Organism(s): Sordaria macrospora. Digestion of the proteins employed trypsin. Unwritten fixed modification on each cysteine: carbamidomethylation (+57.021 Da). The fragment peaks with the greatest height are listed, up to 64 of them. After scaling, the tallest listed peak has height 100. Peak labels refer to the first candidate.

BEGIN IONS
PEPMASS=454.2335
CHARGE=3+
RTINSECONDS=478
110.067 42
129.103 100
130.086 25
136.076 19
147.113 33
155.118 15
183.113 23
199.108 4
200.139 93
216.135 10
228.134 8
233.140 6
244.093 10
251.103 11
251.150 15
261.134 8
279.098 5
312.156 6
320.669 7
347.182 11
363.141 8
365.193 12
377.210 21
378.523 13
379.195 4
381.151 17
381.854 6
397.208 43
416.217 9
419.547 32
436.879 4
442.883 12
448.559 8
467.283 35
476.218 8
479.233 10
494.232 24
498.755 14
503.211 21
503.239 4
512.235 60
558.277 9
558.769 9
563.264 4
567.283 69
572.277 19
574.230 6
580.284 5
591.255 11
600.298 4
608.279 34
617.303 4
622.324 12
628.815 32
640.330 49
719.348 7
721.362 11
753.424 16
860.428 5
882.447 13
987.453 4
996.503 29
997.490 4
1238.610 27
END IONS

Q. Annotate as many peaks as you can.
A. 147.113: y1 | 397.208: y3 | 199.108: y3++ | 512.235: y4 | 640.330: y5 | 320.669: y5++ | 377.210: y6++ | 996.503: y8 | 498.755: y8++ | 567.283: y9++ | 378.523: y9+++ | 416.217: y10+++ | 228.134: b2 | 365.193: b3 | 479.233: b4 | 608.279: b5 | 721.362: b6 | 129.103: y1-H2O | 130.086: y1-NH3 | 216.135: y2-H2O | 379.195: y3-H2O | 622.324: y5-H2O | 312.156: y5-NH3++ | 558.277: y9-H2O++ | 558.769: y9-NH3++ | 347.182: b3-H2O | 591.255: b5-NH3 | 200.139: a2 | 580.284: a5 | 448.559: precursor-NH3+++ | 244.093: NE internal | 251.103: YS internal | 251.150: LH internal | 279.098: DY internal | 363.141: HNE-H2O internal | 381.151: HNE internal | 494.232: LHNE internal | 136.076: imm(Y)

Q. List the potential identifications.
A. NLHNEIKDYSK - 0.99